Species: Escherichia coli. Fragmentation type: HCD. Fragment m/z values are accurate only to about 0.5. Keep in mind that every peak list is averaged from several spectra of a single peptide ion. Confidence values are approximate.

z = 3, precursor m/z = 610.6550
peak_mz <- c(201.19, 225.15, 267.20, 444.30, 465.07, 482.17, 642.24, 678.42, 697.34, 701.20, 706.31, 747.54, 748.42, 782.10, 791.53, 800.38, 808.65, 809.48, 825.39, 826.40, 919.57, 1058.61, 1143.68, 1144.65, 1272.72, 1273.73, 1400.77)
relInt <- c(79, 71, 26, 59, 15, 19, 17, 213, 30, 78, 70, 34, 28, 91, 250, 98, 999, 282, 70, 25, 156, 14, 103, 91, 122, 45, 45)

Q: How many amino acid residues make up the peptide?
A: Length: 16 residues.

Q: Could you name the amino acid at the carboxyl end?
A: Arginine, i.e. R.

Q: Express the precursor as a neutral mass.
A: A neutral mass of 1828.943 Da follows from (m/z − 1.00728) × 3.

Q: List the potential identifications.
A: TLSQQESHQLFSAVVR
How sure: 0.99

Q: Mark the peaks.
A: 808.65: y14^2; 791.53: y7; 678.42: y6; 919.57: y8; 1272.72: y11; 1143.68: y10; 1144.65: y10 13C; 701.20: y12^2; 444.30: y4; 1400.77: y12; 1273.73: y11 13C